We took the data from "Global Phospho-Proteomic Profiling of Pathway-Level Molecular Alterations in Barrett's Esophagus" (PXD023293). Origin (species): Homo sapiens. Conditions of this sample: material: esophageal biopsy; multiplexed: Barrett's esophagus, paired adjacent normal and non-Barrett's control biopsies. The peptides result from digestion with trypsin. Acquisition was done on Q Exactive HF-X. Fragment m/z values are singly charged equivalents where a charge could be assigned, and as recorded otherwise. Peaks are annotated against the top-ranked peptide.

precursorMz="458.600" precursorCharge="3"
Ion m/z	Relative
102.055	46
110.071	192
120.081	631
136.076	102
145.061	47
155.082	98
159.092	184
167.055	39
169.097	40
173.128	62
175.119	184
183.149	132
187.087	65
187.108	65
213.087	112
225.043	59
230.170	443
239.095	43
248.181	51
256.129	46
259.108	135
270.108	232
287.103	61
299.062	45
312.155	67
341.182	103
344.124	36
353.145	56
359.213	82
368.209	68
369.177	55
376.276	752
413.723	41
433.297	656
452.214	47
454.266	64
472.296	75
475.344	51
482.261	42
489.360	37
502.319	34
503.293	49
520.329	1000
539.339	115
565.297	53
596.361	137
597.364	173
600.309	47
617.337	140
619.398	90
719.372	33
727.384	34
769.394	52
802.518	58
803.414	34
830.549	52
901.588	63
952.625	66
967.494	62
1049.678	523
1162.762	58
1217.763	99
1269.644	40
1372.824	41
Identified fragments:
y_1: 376.276
y_2: 433.297
y_3: 520.329
y_4: 619.398
b_2: 155.082
b_3: 270.108
b_4: 369.177
b_5: 482.261
y_3-H2O: 502.319
b_6-H2O: 565.297
a_4: 341.182
a_5: 454.266
int(PDV): 312.155
intact tag: 230.170
Potential peptides:
#1 GPDVLTATVSGK(+229.16), very strong
Formula: C57[13C]4H105N14[15N]O20
Share of listed intensity explained: 44%
Protein match: Inter-alpha-trypsin inhibitor heavy chain H4 (ITIH4, Q14624)
Taxon: Homo sapiens